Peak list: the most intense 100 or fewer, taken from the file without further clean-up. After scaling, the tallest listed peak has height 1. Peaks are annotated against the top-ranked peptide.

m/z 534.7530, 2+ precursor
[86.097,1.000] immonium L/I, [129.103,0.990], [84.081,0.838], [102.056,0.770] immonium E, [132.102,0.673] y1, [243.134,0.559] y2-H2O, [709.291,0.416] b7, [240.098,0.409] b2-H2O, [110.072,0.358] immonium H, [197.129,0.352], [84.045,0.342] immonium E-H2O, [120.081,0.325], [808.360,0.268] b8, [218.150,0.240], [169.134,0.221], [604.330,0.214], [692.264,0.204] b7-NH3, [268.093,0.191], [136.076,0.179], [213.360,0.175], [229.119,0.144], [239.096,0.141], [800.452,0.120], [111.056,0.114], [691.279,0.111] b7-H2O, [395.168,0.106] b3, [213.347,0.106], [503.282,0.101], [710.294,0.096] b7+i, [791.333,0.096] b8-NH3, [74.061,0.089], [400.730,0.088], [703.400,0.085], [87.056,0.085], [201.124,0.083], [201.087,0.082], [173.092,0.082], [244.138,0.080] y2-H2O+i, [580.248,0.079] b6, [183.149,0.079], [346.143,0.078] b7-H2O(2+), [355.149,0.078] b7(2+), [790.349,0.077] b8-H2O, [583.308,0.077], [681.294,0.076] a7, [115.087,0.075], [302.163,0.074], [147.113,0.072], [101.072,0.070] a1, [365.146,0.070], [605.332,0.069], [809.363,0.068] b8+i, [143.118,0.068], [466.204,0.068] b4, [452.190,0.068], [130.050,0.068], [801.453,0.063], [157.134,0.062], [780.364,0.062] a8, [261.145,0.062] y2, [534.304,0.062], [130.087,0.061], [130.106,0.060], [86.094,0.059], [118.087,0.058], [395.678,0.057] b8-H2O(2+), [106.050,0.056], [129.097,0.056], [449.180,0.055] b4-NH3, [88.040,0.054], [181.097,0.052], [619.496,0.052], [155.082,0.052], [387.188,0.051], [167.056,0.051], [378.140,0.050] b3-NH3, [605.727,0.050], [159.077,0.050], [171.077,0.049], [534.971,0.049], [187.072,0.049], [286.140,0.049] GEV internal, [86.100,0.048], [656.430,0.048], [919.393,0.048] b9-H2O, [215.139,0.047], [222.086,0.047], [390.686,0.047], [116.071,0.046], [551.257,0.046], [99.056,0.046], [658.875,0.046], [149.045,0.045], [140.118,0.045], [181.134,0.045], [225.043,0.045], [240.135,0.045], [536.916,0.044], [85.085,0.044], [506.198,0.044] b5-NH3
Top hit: QEHAGGEVEL (near certain, 99%)
Formula: C44H69N13O18 | Share of listed intensity explained: 46% | Bonds covered: 6 of 9 | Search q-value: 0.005 | Stretches of unproven order: Q1-H3

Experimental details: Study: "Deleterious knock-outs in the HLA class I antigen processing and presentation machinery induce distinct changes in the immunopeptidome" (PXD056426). Biological source: Homo sapiens. The samples were not digested with a protease. The spectra come from Q Exactive HF, and fragmentation was by HCD.